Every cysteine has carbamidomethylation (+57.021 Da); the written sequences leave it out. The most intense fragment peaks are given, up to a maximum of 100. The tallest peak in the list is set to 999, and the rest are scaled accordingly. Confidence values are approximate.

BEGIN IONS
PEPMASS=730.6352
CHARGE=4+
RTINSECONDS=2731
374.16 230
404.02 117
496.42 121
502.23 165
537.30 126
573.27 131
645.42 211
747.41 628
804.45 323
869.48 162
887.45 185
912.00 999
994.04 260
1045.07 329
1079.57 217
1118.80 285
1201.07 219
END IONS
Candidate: IFPEFQATYSELFDSLEKELSLKGK
ID confidence: tentative, 60%
Lower-ranked matches: nothing close
Annotated peaks:
y6	645.42
y13 2+	747.41
y16 2+	912.00
y19 2+	1079.57
internal-PEFQ	502.23
internal-PEFQA	573.27

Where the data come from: The sample under study is from Arabidopsis thaliana. The sample: strain: Col-0; time: 2.5 weeks growth; medium: soil, 16 hour photoperiod. Enzyme: trypsin. Spectra from Q Exactive.